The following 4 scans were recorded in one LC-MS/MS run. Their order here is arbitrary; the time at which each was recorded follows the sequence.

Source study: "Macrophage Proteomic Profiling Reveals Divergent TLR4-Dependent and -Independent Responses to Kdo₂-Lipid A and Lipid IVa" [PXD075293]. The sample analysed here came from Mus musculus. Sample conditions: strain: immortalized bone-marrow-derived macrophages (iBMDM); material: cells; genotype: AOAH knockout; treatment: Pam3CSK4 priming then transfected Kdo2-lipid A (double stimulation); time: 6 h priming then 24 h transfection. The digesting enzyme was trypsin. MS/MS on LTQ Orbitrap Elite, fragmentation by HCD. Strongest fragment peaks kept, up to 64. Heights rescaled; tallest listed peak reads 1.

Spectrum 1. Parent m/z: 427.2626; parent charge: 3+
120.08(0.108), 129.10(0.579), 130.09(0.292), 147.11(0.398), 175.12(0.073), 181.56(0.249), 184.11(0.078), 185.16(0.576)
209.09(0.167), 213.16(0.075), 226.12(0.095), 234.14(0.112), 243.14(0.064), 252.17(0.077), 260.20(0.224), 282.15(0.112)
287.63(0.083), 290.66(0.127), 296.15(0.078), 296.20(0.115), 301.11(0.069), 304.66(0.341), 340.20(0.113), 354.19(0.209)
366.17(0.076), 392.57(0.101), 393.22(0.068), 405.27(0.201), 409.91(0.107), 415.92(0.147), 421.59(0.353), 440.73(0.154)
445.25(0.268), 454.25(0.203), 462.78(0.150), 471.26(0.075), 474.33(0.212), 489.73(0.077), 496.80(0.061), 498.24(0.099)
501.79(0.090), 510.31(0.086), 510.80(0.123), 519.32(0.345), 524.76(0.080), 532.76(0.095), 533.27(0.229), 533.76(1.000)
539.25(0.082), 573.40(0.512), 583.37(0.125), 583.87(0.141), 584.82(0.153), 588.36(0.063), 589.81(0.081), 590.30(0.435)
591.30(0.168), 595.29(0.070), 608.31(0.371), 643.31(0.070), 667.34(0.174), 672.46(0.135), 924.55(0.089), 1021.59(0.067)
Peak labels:
129.10	y1-18
573.40	y5
590.30	b5-18
147.11	y1
608.31	b5
421.59	precursor-17(3+)
519.32	y9(2+)
304.66	b5(2+)
130.09	y1-17
445.25	b8-18(2+)
260.20	y2
474.33	y4
354.19	b6(2+)
454.25	b8(2+)
405.27	y7(2+)
591.30	b5-17
462.78	y8(2+)
583.87	y10(2+) 13C
672.46	y6
583.37	y10(2+)
510.80	b9(2+)
226.12	b2-17
501.79	b9-18(2+)
924.55	y8
510.31	y9-18(2+)
296.15	b5-17(2+)
366.17	LDH internal
471.26	b4
243.14	b2
Assignment: NKLDHVVTIIK
How sure: 99%
RT: 56.9 min

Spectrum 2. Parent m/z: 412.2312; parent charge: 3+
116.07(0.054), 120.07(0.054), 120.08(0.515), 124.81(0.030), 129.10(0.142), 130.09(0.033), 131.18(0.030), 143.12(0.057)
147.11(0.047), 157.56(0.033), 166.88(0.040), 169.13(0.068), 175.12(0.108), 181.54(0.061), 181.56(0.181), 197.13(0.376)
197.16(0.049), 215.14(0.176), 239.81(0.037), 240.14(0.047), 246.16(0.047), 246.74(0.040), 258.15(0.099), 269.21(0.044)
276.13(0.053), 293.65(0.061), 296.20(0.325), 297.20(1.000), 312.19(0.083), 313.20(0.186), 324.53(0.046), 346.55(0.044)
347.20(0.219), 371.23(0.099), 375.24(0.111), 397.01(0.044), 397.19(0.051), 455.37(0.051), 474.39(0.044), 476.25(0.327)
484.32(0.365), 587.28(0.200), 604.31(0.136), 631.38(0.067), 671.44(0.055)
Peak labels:
120.08	imm F
484.32	b4
476.25	y4
347.20	y3
587.28	y5-17
604.31	y5
175.12	y1
371.23	b3
258.15	b2
631.38	b5
293.65	y5-18(2+)
246.16	y2
240.14	b2-18
Assignment: KELIFQETAR
How sure: 99%
RT: 55.6 min

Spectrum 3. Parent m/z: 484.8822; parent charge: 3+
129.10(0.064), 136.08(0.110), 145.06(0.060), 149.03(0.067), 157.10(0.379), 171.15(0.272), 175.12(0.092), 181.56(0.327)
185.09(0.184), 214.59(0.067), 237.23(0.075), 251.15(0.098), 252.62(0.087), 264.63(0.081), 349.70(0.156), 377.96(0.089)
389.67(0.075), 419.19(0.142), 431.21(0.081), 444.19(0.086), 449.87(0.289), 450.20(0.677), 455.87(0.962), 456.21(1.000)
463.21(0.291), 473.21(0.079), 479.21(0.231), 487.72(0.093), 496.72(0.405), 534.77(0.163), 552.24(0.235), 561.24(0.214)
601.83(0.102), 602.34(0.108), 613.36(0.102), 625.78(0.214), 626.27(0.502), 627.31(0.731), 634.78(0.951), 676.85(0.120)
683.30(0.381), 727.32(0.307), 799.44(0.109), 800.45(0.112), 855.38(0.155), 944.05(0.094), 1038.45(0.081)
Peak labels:
456.21	y10(3+) 13C
455.87	y10(3+)
634.78	y9(2+)
626.27	y4
496.72	y7(2+)
683.30	y10(2+)
157.10	a2
727.32	y5
463.21	y3
552.24	y8-18(2+)
479.21	precursor-17(3+)
625.78	y9-18(2+)
561.24	y8(2+)
185.09	b2
855.38	y6
419.19	y6-18(2+)
136.08	imm Y
175.12	y1
Assignment: SPFEHQTYC[Carbamidomethyl]QR
How sure: 99%
RT: 42.8 min

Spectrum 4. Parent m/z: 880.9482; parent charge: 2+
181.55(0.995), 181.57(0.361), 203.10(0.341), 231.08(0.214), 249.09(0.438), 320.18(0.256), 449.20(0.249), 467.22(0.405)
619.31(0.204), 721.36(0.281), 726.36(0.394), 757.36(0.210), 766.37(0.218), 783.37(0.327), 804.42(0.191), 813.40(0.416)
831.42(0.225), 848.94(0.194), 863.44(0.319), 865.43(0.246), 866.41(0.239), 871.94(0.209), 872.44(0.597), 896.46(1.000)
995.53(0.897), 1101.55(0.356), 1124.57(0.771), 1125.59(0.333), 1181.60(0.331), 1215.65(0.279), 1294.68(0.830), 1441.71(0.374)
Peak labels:
896.46	b8
995.53	b9
1294.68	b12
1124.57	b10
872.44	precursor-17(2+)
249.09	M[Oxidation]T internal
813.40	b15-18(2+)
467.22	y4
726.36	b6
1441.71	b13
203.10	TT internal
1181.60	b11
783.37	b7
721.36	b13(2+)
320.18	y3
449.20	y4-18
865.43	y8
831.42	y15(2+)
766.37	y7
231.08	M[Oxidation]T-18 internal
871.94	precursor-18(2+)
619.31	y6-18
848.94	precursor-64(2+)
Assignment: VIHDNFGIVEGLM[Oxidation]TTV
How sure: 99%
RT: 103.0 min